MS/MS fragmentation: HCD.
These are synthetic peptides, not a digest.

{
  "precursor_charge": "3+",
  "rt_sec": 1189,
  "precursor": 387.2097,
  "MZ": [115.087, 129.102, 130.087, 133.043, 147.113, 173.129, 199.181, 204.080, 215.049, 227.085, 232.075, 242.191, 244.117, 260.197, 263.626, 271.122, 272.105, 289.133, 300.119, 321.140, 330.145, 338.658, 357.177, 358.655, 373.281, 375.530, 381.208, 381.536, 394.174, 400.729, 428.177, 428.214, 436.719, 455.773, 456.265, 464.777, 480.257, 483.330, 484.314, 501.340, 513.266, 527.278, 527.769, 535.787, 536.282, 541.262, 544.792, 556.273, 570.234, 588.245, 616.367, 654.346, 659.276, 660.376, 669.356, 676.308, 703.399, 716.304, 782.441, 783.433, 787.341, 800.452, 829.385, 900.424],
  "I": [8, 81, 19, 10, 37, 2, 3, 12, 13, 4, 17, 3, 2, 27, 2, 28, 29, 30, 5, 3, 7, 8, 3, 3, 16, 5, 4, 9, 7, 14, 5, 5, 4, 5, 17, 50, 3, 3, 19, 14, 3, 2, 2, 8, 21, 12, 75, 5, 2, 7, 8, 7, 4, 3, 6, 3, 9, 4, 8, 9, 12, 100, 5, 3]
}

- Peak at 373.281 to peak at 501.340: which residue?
  The spacing comes out at 128.059. That corresponds to glutamine (Q), residue mass 128.059.

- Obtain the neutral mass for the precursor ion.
  Neutral mass: 1158.607 Da; formula: (m/z − 1.00728) × 3.

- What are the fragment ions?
  y1 +K 147.113, y2 +L 260.197, y3 +I 373.281, y4 +Q 501.340, y5 +D 616.367, y6 +S 703.399, y7 +P 800.452, y7 2+ 400.729, y8 2+ +K 464.777, y9 2+ +C(+57.02) 544.792, b2 +AC(+57.02) 232.075, b6 659.276, b6 2+ 330.145, b7 +Q 787.341, b7 2+ 394.174, b8 +I 900.424, y1-H2O 129.102, y1-NH3 130.087, y4-H2O 483.330, y4-NH3 484.314, y7-H2O 782.441, y7-NH3 783.433, y8-H2O 2+ 455.773, y8-NH3 2+ 456.265, y9-H2O 2+ 535.787, y9-NH3 2+ 536.282, b5-H2O 2+ 263.626, b6-H2O 2+ 321.140, a2 204.080, precursor-H2O 3+ 381.208, precursor-NH3 3+ 381.536, C(+57.02)K internal 289.133, PSD internal 300.119, DQI internal 357.177, PSDQ internal 428.177, KPSD internal 428.214, PSDQI internal 541.262, PSDQIL internal 654.346, imm. C(cam) 133.043

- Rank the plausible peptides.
  AC(+57.02)KPSDQILK 99%